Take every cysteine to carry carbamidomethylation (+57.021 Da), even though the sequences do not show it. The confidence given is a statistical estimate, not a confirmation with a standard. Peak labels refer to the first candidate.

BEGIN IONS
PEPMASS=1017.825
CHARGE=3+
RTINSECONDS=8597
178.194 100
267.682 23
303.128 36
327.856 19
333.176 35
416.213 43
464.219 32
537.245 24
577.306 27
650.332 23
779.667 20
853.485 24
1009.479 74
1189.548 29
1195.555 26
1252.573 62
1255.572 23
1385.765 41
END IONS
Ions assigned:
ion	m/z
y3	333.176
y4	464.219
y5	577.306
y9	1009.479
y10	1195.555
y11	1252.573
b3	303.128
b4	416.213
Best hit: STNLLAAETASLEEQLQGWGEVM(+15.99)LMADK
P(correct): 0.90
Modified residues: oxidation on M23
Chemical formula: C130H211N33O47S2
From protein: ADP-ribosylation factor-like protein 6-interacting protein 1 (ARL6IP1, Q15041)
Protein positions: 8-35
Stretches of unproven order: S1-N3, L5-Q17, G20-M23, A26-K28

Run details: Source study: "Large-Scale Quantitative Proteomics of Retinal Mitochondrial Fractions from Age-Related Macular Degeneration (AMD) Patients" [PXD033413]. Organism: Homo sapiens. Sample conditions: material: retinal pigment epithelium, organelle-enriched fraction; clinical group: no AMD (Minnesota Grading System stage 1). Digestion enzyme: trypsin. The peptides were measured on Orbitrap Fusion Lumos.